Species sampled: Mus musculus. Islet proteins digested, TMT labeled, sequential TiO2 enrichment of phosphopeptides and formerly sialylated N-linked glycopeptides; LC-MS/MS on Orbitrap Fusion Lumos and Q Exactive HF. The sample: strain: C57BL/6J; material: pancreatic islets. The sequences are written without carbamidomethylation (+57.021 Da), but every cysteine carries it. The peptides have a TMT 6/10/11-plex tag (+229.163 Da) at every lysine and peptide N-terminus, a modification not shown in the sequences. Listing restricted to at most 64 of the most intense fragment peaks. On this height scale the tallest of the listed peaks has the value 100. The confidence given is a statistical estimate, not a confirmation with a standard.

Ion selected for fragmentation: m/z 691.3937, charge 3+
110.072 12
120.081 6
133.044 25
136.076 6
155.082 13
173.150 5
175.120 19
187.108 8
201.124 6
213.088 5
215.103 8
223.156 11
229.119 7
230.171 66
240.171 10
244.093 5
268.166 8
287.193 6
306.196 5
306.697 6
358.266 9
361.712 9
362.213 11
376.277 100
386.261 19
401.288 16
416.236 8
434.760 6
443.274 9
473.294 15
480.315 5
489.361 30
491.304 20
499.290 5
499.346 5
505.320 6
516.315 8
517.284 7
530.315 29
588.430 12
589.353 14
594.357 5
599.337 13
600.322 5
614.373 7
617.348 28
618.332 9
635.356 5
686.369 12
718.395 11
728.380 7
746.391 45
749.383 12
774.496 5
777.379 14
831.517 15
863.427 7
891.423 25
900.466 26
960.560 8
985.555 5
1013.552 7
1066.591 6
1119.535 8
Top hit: AN(deam)TTQPGIVEGGQ(deam)VLK (0.95)
Elemental formula: C85[13C]8H156N20[15N]2O30
Theoretical neutral mass: 2071.1567 Da
Error: +1.2 ppm
Protein match: Integrin alpha-V (Itgav, P43406)
Species: Mus musculus
Precursor neutral mass: 2071.159 Da
Peak identities: 376.277 y1 | 489.361 y2 | 588.430 y3 | 774.496 y5 | 831.517 y6 | 960.560 y7 | 530.315 y8^2+ | 416.236 b2 | 517.284 b3 | 618.332 b4 | 746.391 b5 | 900.466 b7 | 1013.552 b8 | 358.266 y1-H2O | 600.322 b4-H2O | 728.380 b5-H2O | 718.395 a5 | 985.555 a8 | 244.093 internal-EGG | 268.166 internal-PGI | 230.171 tag ion